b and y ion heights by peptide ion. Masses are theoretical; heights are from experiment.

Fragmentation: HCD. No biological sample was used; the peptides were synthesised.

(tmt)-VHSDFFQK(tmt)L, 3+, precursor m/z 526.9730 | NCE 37
132.102 10 y1
233.652 140 b2++
277.168 70 b3++
329.239 120 b1
334.682 999 b4++
408.216 200 b5++
466.298 140 b2
481.750 30 b6++
489.360 350 y2
545.780 10 b7++
553.330 20 b3
617.418 270 y3
668.357 330 b4
764.487 110 y4
815.425 110 b5
911.555 30 y5
962.493 30 b6

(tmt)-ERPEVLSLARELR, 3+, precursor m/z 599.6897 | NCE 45
175.119 999 y1
258.161 90 b2++
288.203 569 y2
306.687 30 b3++
322.696 20 y5++
359.213 270 b1
371.208 370 b4++
379.238 20 y6++
417.246 120 y3
420.742 70 b5++
477.285 90 b6++
479.296 30 y8++
515.314 90 b2
520.801 260 b7++
528.830 30 y9++
573.347 20 y4
577.343 120 b8++
593.351 40 y10++
612.367 50 b3
612.861 70 b9++
641.878 70 y11++
690.912 40 b10++
741.409 160 b4
811.975 20 b12++
840.478 60 b5
844.500 30 y7
953.562 40 b6
1040.594 140 b7

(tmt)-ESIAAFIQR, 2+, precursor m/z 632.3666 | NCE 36
175.119 689 y1
303.178 80 y2
359.213 240 b1
416.262 50 y3
446.245 240 b2
559.329 290 b3
563.330 90 y4
630.366 470 b4
634.367 110 y5
701.403 999 b5
705.404 240 y6
818.488 140 y7
848.472 959 b6
905.520 549 y8
961.556 260 b7
1089.614 210 b8

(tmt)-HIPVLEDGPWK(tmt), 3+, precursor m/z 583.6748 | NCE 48
240.660 50 b2++
289.187 110 b3++
330.208 40 y3++
338.721 20 b4++
367.229 999 b1
376.276 450 y1
480.313 739 b2
562.355 250 y2
577.366 30 b3
659.408 50 y3
676.434 60 b4
716.429 50 y4
831.456 10 y5

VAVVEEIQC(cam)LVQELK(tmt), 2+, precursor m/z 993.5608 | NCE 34
171.113 410 b2
270.181 589 b3
369.250 100 b4
376.276 999 y1
489.360 599 y2
498.292 110 b5
618.402 440 y3
627.335 220 b6
740.419 80 b7
746.461 749 y4
845.529 470 y5
868.477 40 b8
958.613 250 y6
1028.508 40 b9
1118.644 350 y7
1141.592 10 b10
1246.703 280 y8
1359.787 100 y9
1488.829 60 y10
1617.872 40 y11

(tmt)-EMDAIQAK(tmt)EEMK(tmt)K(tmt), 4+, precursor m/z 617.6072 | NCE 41
359.213 398 b1
367.270 43 y2++
376.276 795 y1
432.791 183 y3++
490.253 107 b2
493.977 21 y6+++
497.312 140 y4++
517.656 64 y7+++
560.342 97 y8+++
561.833 107 y5++
598.037 54 y9+++
605.280 999 b3
621.716 247 y10+++
660.059 32 y11+++
673.381 86 b8++
676.317 612 b4
698.051 32 b12+++
703.739 107 y12+++
733.534 86 y2
737.902 107 b9++
740.462 97 y6++
775.981 172 y7++
789.401 333 b5
802.424 107 b10++
840.010 172 y8++
864.574 107 y3
867.944 32 b11++
896.552 64 y9++
917.460 204 b6
932.071 32 y10++
988.497 118 b7
993.617 97 y4
1122.659 86 y5

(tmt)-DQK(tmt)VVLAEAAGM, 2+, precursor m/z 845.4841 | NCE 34
150.058 70 y1
207.080 100 y2
278.117 30 y3
345.197 120 b1
349.154 10 y4
473.256 30 b2
571.371 659 b6++
606.889 589 b7++
671.411 999 b8++
673.389 10 y11++
706.929 519 b9++
742.448 170 b10++
770.959 70 b11++
830.514 40 b3
929.582 50 b4
1028.651 60 b5
1141.734 40 b6
1212.772 30 b7
1341.814 20 b8

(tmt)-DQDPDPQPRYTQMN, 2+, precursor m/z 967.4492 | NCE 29
264.101 10 y2
345.197 140 b1
473.256 50 b2
588.283 999 b3
639.817 10 b9++
800.362 919 b5
835.902 40 b12++
901.422 60 b13++
909.425 30 y7
1025.474 50 b7
1134.536 639 y9
1346.616 170 y11

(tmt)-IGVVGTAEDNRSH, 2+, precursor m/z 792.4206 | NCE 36
156.077 999 y1
243.109 70 y2
343.254 190 b1
399.210 20 y3
400.276 210 b2
499.344 240 b3
513.253 430 y4
598.413 160 b4
628.280 40 y5
655.434 60 b5
671.370 90 b11++
714.886 40 b12++
756.482 40 b6
827.519 30 b7
828.359 30 y7
956.561 30 b8
986.429 100 y9
1071.588 170 b9
1085.497 70 y10
1184.565 30 y11
1241.587 130 y12

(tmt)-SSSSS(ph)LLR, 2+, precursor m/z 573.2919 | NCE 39
175.119 999 y1
288.203 60 y2
317.202 80 b1
401.287 50 y3
404.234 30 b2
491.266 90 b3
578.298 30 b4

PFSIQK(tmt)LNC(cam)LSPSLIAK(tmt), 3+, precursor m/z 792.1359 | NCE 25
245.128 300 b2
332.160 340 b3
376.276 599 y1
429.287 270 y6++
445.245 60 b4
447.313 999 y2
465.784 290 b6++
472.803 70 y7++
522.326 130 b7++
560.397 649 y3
573.303 40 b5
579.348 180 b8++
659.363 290 b9++
673.481 240 y4
715.905 110 b10++
760.513 270 y5

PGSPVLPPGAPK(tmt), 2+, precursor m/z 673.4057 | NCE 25
155.081 30 b2
242.114 240 b3
339.166 90 b4
376.276 60 y1
398.250 999 y6++
438.235 450 b5
454.792 50 y7++
473.328 400 y2
544.366 50 y3
551.319 809 b6
552.853 100 y9++
601.387 220 y4
648.372 100 b7

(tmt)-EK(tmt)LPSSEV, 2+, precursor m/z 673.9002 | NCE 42
118.086 117 y1
247.129 67 y2
334.161 83 y3
359.213 932 b1
421.193 50 y4
463.807 283 b4++
507.323 999 b5++
518.246 516 y5
550.839 616 b6++
615.361 632 b7++
631.330 117 y6
716.471 583 b2
829.555 266 b3
988.588 117 y7
1013.640 33 b5
1100.672 33 b6

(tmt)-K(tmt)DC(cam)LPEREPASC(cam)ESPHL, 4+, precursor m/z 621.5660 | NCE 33
132.102 20 y1
269.161 170 y2
294.218 20 b1++
351.731 370 b2++
366.214 160 y3
431.746 70 b3++
453.260 70 b7+++
488.289 150 b4++
496.274 90 b8+++
499.224 20 y9++
528.625 10 b9+++
552.304 100 b10+++
581.315 230 b11+++
582.288 440 y5
601.336 90 b6++
634.659 220 b12+++
677.673 559 b13+++
706.684 999 b14+++
739.034 80 b15+++
743.908 20 b8++
754.844 30 y13++
784.721 10 b16+++
827.953 20 b10++
829.351 20 y7
871.469 20 b11++
891.401 40 y15++
997.441 40 y9
1016.006 30 b13++
1059.522 10 b14++